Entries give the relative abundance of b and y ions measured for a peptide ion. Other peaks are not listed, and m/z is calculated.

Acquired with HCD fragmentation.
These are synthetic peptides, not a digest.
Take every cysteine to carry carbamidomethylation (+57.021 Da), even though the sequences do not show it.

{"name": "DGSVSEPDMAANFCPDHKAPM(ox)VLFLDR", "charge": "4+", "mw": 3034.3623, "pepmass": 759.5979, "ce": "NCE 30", "MZ": [173.056, 175.119, 260.088, 359.156, 403.230, 446.188, 503.773, 550.298, 572.285, 575.231, 603.339, 659.322, 663.382, 671.869, 706.680, 750.360, 762.451, 777.909, 788.703, 821.054, 857.924, 864.068, 893.078, 931.458, 988.479, 1006.539, 1023.998, 1059.517, 1077.576, 1125.037, 1182.550, 1231.077, 1342.730], "RelativeIntensity": [11, 17, 47, 5, 1, 4, 9, 5, 1, 4, 4, 1, 4, 17, 4, 12, 4, 25, 1, 100, 12, 1, 4, 12, 19, 21, 27, 17, 11, 7, 7, 11, 3], "assignment": ["b2", "y1", "b3", "b4", "y3", "b5", "y8^2+", "y4", "y14^3+", "b6", "y10^2+", "y16^3+", "y5", "y11^2+", "y18^3+", "y19^3+", "y6", "y13^2+", "y20^3+", "y21^3+", "y14^2+", "y22^3+", "y23^3+", "y15^2+", "y16^2+", "y8", "y17^2+", "y18^2+", "y9", "y19^2+", "y20^2+", "y21^2+", "y11"]}

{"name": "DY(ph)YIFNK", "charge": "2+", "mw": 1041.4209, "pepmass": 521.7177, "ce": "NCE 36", "MZ": [147.113, 261.156, 359.064, 408.224, 522.127, 684.372], "RelativeIntensity": [35, 51, 100, 49, 29, 12], "assignment": ["y1", "y2", "b2", "y3", "b3", "y5"]}

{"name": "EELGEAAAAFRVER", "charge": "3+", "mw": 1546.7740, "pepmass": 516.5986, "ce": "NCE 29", "MZ": [175.119, 259.092, 372.177, 389.222, 424.741, 460.259, 495.778, 560.299, 588.810, 645.352, 709.873], "RelativeIntensity": [5, 11, 1, 2, 6, 14, 47, 21, 100, 45, 3], "assignment": ["y1", "b2", "b3", "y6^2+", "y7^2+", "y8^2+", "y9^2+", "y10^2+", "y11^2+", "y12^2+", "y13^2+"]}

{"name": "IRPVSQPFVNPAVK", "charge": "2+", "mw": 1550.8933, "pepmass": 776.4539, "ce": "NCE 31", "MZ": [147.113, 246.181, 270.192, 317.218, 389.732, 414.271, 463.266, 466.314, 512.801, 528.314, 553.346, 569.822, 618.348, 627.382, 641.861, 653.867, 681.404, 703.401, 719.912, 774.451, 778.457, 871.504, 925.525, 1024.594, 1086.594, 1138.637, 1282.715, 1306.727, 1405.795], "RelativeIntensity": [34, 35, 27, 4, 12, 74, 21, 5, 24, 20, 5, 45, 29, 4, 6, 24, 46, 10, 2, 1, 2, 14, 22, 46, 5, 100, 21, 30, 19], "assignment": ["y1", "y2", "b2", "y3", "b7^2+", "y4", "b8^2+", "b4", "b9^2+", "y5", "b5", "b10^2+", "b11^2+", "y6", "y12^2+", "b12^2+", "b6", "b13^2+", "y13^2+", "y7", "b7", "y8", "b8", "b9", "y10", "b10", "y12", "b12", "b13"]}

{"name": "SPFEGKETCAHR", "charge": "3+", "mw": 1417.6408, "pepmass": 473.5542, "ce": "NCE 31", "MZ": [175.119, 185.092, 272.126, 312.178, 322.650, 332.160, 383.215, 451.219, 461.203, 479.730, 543.246, 544.251, 617.785, 644.293, 646.320, 666.312, 773.336, 775.362, 901.431, 958.452, 1087.495], "RelativeIntensity": [18, 24, 1, 9, 4, 5, 14, 8, 4, 46, 13, 51, 100, 27, 4, 11, 30, 1, 1, 12, 1], "assignment": ["y1", "b2", "y4^2+", "y2", "y5^2+", "b3", "y3", "y7^2+", "b4", "y8^2+", "y4", "y9^2+", "y10^2+", "y5", "b6", "y11^2+", "y6", "b7", "y7", "y8", "y9"]}

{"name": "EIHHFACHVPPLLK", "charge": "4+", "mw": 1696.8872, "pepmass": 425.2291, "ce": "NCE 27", "MZ": [147.113, 235.670, 260.197, 284.197, 344.820, 373.281, 380.193, 470.334, 485.927, 516.727, 517.794, 566.261, 567.386, 591.329, 614.788, 659.858, 666.455, 735.357, 895.388, 1131.515], "RelativeIntensity": [10, 2, 11, 62, 2, 4, 3, 40, 7, 17, 1, 5, 100, 2, 2, 2, 3, 3, 9, 1], "assignment": ["y1", "y4^2+", "y2", "y5^2+", "b8^3+", "y3", "b3", "y4", "y12^3+", "b8^2+", "y9^2+", "b9^2+", "y5", "y10^2+", "b10^2+", "y11^2+", "y6", "b6", "b7", "b9"]}

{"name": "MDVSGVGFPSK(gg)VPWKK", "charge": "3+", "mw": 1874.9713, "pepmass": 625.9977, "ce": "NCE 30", "MZ": [147.113, 247.075, 275.208, 346.143, 433.175, 461.287, 490.197, 493.793, 542.319, 558.340, 615.853, 644.364, 646.286, 657.408, 693.898, 722.409, 765.925, 815.459, 872.973, 899.546, 986.578, 1083.631, 1230.699, 1287.721], "RelativeIntensity": [9, 100, 10, 15, 4, 4, 5, 3, 76, 67, 13, 23, 2, 11, 9, 23, 51, 20, 21, 5, 10, 86, 5, 15], "assignment": ["y1", "b2", "y2", "b3", "b4", "y3", "b5", "y7^2+", "y8^2+", "y4", "y9^2+", "y10^2+", "b7", "y5", "y11^2+", "y12^2+", "y13^2+", "y14^2+", "y15^2+", "y6", "y7", "y8", "y9", "y10"]}

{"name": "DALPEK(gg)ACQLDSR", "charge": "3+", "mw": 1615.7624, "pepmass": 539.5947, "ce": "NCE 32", "MZ": [175.119, 187.071, 262.151, 300.155, 377.178, 389.679, 490.262, 546.267, 610.788, 618.321, 659.314, 715.856, 778.351, 849.388, 1091.526, 1220.569], "RelativeIntensity": [3, 30, 36, 7, 12, 1, 12, 7, 3, 9, 100, 5, 17, 23, 12, 6], "assignment": ["y1", "b2", "y2", "b3", "y3", "y6^2+", "y4", "y8^2+", "y9^2+", "y5", "y10^2+", "y11^2+", "y6", "y7", "y8", "y9"]}

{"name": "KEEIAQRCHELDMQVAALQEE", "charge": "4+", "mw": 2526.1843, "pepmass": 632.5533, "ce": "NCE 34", "MZ": [148.060, 258.145, 277.103, 405.162, 427.872, 500.271, 503.909, 518.246, 547.589, 571.309, 576.783, 590.275, 623.298, 641.304, 646.977, 670.656, 697.846, 699.367, 751.037, 755.359, 756.854, 757.356, 794.051, 820.880, 884.909, 934.443, 969.962, 1005.480, 1062.022, 1152.558], "RelativeIntensity": [100, 2, 20, 6, 2, 2, 21, 2, 12, 1, 4, 88, 24, 13, 11, 2, 9, 2, 2, 34, 6, 2, 1, 34, 87, 25, 26, 27, 3, 1], "assignment": ["y1", "b2", "y2", "y3", "b10^3+", "b4", "b12^3+", "y4", "b13^3+", "b5", "b9^2+", "b14^3+", "b15^3+", "b10^2+", "b16^3+", "b17^3+", "b11^2+", "b6", "b19^3+", "b12^2+", "y13^2+", "y19^3+", "b20^3+", "b13^2+", "b14^2+", "b15^2+", "b16^2+", "b17^2+", "b18^2+", "b9"]}